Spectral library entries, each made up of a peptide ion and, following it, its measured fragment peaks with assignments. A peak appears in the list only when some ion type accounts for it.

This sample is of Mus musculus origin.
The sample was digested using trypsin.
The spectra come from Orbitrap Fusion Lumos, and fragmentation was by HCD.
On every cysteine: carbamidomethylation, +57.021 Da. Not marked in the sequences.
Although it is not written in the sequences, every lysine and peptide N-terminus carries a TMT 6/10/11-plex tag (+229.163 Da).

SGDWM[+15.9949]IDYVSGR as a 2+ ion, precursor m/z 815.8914
136.076/29 <imm(Y)>
158.092/17 <y1-NH3>
175.119/26 <y1>
230.170/55 <cleaved tag>
232.140/11 <y2>
289.207/16 <a1>
302.146/25 <y3-NH3>
317.202/14 <b1>
319.172/11 <y3>
489.251/89 <b3>
581.304/100 <y5>
647.335/40 <a4>
675.330/28 <b4>
758.367/23 <b5-CH4SO>
986.478/56 <b7-CH4SO>
1078.532/32 <y9-CH4SO>
Est. probability: 99%

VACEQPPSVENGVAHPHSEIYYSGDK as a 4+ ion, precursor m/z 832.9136
136.076/8 <imm(Y)>
230.170/22 <cleaved tag>
235.119/12 <internal HP>
329.239/12 <b1>
376.276/42 <y1>
400.276/23 <b2>
548.324/22 <y3>
560.306/36 <b3>
635.356/35 <y4>
661.354/15 <a4>
689.349/52 <b4>
762.881/10 <y11^2>
789.412/30 <a5>
798.419/27 <y5>
817.407/100 <b5>
961.482/26 <y6>
1074.566/10 <y7>
1208.092/8 <y20^2>
1208.593/14 <y20^2 13C>
1257.117/8 <b21-H2O^2>
1290.639/15 <y9>
1427.700/8 <y10>
1524.750/31 <y11>
Est. probability: 99%

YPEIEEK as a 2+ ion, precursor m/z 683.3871
199.108/5 <internal PE-CO>
227.103/13 <internal PE>
230.170/99 <cleaved tag>
340.187/4 <internal PEI>
365.239/39 <a1>
376.276/18 <y1>
393.234/50 <b1>
469.229/4 <internal PEIE>
505.318/19 <y2>
591.334/4 <a3>
598.272/3 <internal PEIEE>
616.351/3 <y3-H2O>
619.329/16 <b3>
634.361/21 <y3>
704.418/4 <a4>
732.413/6 <b4>
747.445/22 <y4>
861.455/10 <b5>
876.487/9 <y5>
955.529/4 <y6-H2O>
973.540/100 <y6>
990.498/6 <b6>
Est. probability: 99%

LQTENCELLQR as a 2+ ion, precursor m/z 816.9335
175.119/40 <y1>
230.170/100 <cleaved tag>
286.151/12 <y2-NH3>
315.259/32 <a1>
343.254/35 <b1>
471.313/30 <b2>
529.346/33 <y4>
572.361/14 <b3>
701.403/31 <b4>
808.419/19 <precursor-NH3^2>
932.461/32 <y7>
947.481/12 <a6>
975.476/21 <b6>
1061.503/15 <y8>
1076.523/16 <a7>
1104.519/85 <b7>
1162.551/39 <y9>
1217.603/41 <b8>
1272.599/16 <y10-H2O>
1273.584/16 <y10-NH3>
1290.610/49 <y10>
1330.685/12 <b9>
Est. probability: 99%

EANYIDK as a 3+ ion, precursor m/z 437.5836
136.076/43 <imm(Y)>
230.170/17 <cleaved tag>
331.218/5 <a1>
359.213/19 <b1>
376.276/38 <y1>
402.255/6 <a2>
412.240/2 <b2-H2O>
430.250/29 <b2>
473.292/2 <y2-H2O>
491.303/71 <y2>
516.298/23 <a3>
527.268/3 <b3-NH3>
544.293/100 <b3>
604.387/8 <y3>
679.361/32 <a4>
690.330/1 <b4-NH3>
707.356/20 <b4>
Est. probability: 99%